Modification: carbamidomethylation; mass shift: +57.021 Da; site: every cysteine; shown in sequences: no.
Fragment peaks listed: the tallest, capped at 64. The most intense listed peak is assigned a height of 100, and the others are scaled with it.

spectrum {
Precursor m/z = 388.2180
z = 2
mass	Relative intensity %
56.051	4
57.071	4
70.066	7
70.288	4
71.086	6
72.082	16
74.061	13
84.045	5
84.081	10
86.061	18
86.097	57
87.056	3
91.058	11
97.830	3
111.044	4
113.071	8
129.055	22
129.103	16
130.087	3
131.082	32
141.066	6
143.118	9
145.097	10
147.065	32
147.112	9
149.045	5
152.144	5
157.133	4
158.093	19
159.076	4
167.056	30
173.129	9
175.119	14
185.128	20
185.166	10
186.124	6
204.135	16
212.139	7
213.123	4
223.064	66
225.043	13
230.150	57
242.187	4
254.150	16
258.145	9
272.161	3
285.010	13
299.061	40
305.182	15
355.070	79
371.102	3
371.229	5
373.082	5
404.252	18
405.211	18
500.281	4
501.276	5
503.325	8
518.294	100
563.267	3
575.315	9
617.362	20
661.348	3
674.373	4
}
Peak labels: 147.112 is y1, 404.252 is y4, 518.294 is y5, 617.362 is y6, 159.076 is b2, 258.145 is b3, 129.103 is y1-18, 130.087 is y1-17, 500.281 is y5-18, 141.066 is b2-18, 74.061 is a1, 131.082 is a2, 230.150 is a3, 72.082 is V immonium, 84.081 is K-17 immonium, 86.097 is L/I immonium, 87.056 is N immonium
Hits: {"TGVNGISK": "fair"}
Observed mass: 774.421 Da

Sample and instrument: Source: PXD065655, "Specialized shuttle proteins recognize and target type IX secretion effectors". Origin (species): Flavobacterium johnsoniae. Digestion was done with trypsin. MS used: Q Exactive Plus. Fragment peaks have been charge-reduced to 1+ wherever their charge could be determined.